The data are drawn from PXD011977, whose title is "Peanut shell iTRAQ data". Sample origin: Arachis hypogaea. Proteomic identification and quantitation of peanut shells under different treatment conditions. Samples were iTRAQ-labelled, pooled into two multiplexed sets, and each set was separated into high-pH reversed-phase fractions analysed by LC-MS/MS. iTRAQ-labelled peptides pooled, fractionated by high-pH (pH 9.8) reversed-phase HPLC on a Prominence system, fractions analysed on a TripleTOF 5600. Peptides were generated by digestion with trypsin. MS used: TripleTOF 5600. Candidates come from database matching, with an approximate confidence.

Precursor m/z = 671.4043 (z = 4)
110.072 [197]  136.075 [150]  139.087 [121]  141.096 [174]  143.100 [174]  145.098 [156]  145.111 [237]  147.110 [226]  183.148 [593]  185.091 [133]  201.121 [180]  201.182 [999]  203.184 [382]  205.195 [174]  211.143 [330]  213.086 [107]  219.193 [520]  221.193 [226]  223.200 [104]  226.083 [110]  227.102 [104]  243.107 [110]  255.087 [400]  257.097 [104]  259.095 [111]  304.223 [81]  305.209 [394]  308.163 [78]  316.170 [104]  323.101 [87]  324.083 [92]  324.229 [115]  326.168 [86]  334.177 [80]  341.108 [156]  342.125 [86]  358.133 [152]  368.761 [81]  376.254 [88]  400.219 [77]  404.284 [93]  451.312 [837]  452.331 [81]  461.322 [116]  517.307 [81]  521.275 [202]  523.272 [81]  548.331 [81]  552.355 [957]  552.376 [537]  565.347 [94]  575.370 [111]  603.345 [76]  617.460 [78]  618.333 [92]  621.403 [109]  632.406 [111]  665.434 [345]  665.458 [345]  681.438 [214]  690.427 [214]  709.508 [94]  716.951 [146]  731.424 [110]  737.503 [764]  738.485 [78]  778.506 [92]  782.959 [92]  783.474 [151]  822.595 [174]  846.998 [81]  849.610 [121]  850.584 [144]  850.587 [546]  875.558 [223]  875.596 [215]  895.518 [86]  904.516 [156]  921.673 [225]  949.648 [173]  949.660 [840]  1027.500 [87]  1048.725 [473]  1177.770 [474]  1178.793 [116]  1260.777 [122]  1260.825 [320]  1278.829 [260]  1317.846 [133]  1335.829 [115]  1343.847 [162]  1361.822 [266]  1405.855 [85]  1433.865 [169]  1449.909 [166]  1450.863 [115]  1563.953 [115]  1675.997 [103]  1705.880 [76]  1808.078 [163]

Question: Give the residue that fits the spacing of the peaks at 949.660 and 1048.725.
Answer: The interval measures 99.065 and matches valine (V), residue mass 99.068.

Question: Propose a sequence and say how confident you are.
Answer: [+304.2054]-K[+304.2054]LVVETTANQDPLITK[+304.2054] - 0.99

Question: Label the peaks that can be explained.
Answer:
m/z 451.312: y1+
m/z 552.376: y2+
m/z 665.458: y3+
m/z 875.596: y5+
m/z 737.503: b1+
m/z 850.587: b2+
m/z 949.660: b3+
m/z 1048.725: b4+
m/z 1177.770: b5+
m/z 1278.829: b6+
m/z 690.427: b7++
m/z 782.959: b9++
m/z 846.998: b10++
m/z 904.516: b11++
m/z 324.229: y3-H2O++
m/z 1260.825: b6-H2O+
m/z 681.438: b7-H2O++
m/z 1433.865: b8-NH3+
m/z 716.951: b8-H2O++
m/z 1675.997: b10-NH3+
m/z 895.518: b11-H2O++
m/z 709.508: a1+
m/z 822.595: a2+
m/z 921.673: a3+
m/z 326.168: int DPL
m/z 358.133: int NQD
m/z 305.209: cleaved tag

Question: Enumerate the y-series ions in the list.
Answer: y1, y2, y3 and y5.

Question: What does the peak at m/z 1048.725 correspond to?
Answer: It is b4+ at m/z 1048.725: the first 4 residues (KLVV), charge 1+.

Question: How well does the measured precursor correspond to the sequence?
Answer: That is an error of -8.0 ppm, since the calculated m/z is 671.4097.

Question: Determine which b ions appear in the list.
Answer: b1, b2, b3, b4, b5, b6, b7, b9, b10 and b11.